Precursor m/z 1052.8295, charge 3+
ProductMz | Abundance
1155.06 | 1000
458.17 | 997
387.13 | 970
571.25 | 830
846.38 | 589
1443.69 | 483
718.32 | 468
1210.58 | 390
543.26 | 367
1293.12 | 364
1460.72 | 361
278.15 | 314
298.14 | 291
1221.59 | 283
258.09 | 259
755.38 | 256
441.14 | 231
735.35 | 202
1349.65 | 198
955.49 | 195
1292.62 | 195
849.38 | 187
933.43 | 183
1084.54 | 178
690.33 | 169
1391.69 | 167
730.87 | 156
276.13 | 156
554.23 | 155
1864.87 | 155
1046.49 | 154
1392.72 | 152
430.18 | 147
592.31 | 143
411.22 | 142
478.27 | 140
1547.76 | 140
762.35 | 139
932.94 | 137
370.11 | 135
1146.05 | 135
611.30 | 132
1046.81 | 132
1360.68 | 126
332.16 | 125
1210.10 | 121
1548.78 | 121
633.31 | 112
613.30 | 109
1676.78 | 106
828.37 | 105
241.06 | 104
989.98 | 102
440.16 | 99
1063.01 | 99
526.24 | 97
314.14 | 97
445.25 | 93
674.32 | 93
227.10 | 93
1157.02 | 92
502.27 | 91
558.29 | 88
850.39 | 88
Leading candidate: C[Carbamidomethyl]PEALFQPSFLGMEAAGIHE[Methyl]TTYNSIMK
ID confidence: 0.20
Alternative assignments: C[Carbamidomethyl]PEALFQPSFLGME[Methyl]AAGIHETTYNSIMK, probability 0.15; another sequence or form, probability 0.65
The site of the modification is ambiguous.
Precursor neutral mass: 3155.467 Da
Explained peaks for the first candidate: b4 458.17 | b3 387.13 | b5 571.25 | b7 846.38 | b6 718.32 | a5 543.26 | y13-H2O 1460.72 | y2 278.15 | int(PEA) 298.14 | b2 258.09 | y6 755.38 | a6 690.33 | y13-H2O++ 730.87 | a4 430.18 | y5 592.31 | int(PEAL) 411.22 | y4 478.27 | int(PSF) 332.16 | int(PSFLGM) 633.31 | b7-H2O 828.37 | b4-H2O 440.16 | int(PSFL) 445.25 | int(PSFLG) 502.27 | int(PEALF) 558.29

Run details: The origin of the sample is Psylliodes chrysocephalus. Conditions of this sample: material: whole body, adult females (pool of 4). The protease here was trypsin. Instrument used: Q Exactive. Fragmentation used: HCD.